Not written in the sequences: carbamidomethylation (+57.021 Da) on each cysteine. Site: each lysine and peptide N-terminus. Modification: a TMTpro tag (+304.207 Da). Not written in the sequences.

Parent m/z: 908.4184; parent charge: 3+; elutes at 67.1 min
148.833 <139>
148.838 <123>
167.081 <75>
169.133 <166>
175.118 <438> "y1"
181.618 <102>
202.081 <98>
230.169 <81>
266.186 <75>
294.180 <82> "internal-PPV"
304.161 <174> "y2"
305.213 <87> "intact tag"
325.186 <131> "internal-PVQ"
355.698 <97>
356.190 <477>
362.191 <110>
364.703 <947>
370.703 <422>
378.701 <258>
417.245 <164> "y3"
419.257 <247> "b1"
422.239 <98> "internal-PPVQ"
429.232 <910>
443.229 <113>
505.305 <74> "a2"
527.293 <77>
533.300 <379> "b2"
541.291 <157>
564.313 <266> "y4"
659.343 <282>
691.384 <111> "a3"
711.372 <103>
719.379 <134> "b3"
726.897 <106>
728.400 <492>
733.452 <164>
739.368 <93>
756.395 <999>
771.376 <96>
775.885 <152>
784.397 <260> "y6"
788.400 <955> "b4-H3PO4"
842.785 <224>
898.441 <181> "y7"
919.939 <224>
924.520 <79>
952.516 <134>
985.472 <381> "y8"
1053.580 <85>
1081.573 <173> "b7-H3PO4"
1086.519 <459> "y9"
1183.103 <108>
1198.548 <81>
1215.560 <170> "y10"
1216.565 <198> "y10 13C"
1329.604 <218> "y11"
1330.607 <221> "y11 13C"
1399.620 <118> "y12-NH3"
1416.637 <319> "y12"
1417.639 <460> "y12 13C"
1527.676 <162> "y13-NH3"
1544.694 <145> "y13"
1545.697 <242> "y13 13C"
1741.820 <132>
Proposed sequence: NNWS[+79.9663]PPVQSNETSNGYFLER [almost certain, 99%]
Theoretical neutral mass: 2722.2349 Da | Cleavages seen: 15 of 19 | Protein: Ubiquitin carboxyl-terminal hydrolase 9X (USP9X, Q93008) | Position in protein: 2440-2459 | Measured neutral mass: 2722.233 Da

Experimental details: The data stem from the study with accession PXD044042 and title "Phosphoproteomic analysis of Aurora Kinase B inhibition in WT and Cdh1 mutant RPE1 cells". Source species: Homo sapiens. Sample conditions: strain: RPE1; material: cells; tmt mix: wild type and Cdh1 mutant, barasertib and untreated. Proteolysis was carried out with trypsin. Mass spectrometer: Orbitrap Eclipse. Fragmentation method: HCD.